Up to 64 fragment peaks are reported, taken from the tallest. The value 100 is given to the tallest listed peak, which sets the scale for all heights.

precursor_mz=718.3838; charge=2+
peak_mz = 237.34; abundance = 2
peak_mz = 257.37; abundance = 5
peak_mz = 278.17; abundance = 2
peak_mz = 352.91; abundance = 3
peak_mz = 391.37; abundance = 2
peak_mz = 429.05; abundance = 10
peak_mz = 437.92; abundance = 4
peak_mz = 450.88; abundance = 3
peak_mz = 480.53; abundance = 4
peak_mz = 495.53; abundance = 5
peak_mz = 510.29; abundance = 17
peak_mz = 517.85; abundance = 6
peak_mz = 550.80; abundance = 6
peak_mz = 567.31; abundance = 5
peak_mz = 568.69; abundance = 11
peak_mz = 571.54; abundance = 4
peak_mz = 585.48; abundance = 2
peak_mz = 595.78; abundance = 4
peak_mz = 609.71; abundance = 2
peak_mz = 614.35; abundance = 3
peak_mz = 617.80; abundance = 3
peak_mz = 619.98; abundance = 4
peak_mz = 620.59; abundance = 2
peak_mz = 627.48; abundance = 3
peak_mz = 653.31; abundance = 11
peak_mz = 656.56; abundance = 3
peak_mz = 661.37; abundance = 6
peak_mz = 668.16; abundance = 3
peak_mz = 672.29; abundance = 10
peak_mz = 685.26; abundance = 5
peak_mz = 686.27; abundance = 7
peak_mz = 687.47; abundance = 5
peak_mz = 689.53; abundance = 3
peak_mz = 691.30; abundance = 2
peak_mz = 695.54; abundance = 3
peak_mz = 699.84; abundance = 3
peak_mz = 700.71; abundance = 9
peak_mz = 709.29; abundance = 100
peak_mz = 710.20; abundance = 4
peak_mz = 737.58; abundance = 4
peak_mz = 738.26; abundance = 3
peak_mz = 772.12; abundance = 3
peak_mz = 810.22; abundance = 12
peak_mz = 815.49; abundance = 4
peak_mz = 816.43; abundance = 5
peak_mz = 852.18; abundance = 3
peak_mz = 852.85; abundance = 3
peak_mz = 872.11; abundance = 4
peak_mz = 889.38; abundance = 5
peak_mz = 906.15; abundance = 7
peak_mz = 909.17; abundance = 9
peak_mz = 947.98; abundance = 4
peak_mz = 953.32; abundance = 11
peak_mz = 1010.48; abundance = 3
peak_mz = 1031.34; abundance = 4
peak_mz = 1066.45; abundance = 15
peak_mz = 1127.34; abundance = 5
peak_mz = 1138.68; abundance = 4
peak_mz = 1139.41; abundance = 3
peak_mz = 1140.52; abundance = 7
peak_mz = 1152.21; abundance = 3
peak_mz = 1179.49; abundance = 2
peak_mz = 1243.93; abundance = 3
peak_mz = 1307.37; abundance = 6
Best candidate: QQILTNEVTFSR
Match probability: 99%
Modifications: none
Molecular formula: C62H102N18O21
Calculated mass: 1434.7467 Da
Intensity explained: 40%
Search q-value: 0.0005
Protein: Penicillin-binding protein (C8U37_109114, A0A2T5IKJ1)
Position in protein: 229-240
Species: Trichococcus patagoniensis
Measured neutral mass: 1434.753 Da
Residues the ladder does not order: T5-N6, E7-V8, T9-R12
Fragment matches: 510.29 (y4+); 738.26 (y6+); 953.32 (y8+); 1066.45 (y9+); 1179.49 (y10+); 567.31 (b5-NH3+); 810.22 (b7-NH3+); 1010.48 (b9-NH3+); 709.29 (parent-H2O++)

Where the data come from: The sample was taken from Trichococcus patagoniensis. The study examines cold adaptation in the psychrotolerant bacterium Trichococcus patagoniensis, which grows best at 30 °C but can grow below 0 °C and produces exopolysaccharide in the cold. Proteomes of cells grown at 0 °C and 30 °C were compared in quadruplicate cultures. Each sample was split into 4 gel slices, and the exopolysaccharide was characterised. The sample: strain: DSM 18806T; material: cells; treatment: growth at 30 °C; extract: French press lysate, in-gel tryptic digest; fraction: gel slice d. For digestion, trypsin was used. Acquisition details: instrument LTQ Orbitrap, fragmentation CID. The fragment scans are low resolution (about ±0.5 m/z).